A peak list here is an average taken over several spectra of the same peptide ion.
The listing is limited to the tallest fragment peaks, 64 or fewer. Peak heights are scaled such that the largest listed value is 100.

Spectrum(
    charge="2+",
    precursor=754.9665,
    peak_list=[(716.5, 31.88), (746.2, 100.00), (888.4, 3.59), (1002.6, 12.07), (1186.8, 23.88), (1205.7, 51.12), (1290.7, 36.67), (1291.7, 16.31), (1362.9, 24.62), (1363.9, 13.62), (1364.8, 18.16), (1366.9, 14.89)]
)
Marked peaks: 888.4 -> b7, 716.5 -> b5-H2O, 746.2 -> precursor-H2O 2+
Best hit: [iTRAQ8plex]-GSAITGPIGK[iTRAQ8plex] - tentative

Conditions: Species of origin: Arabidopsis thaliana. Method used for fragmentation: CID. Fragments were measured at unit resolution, so match them within 0.5 m/z.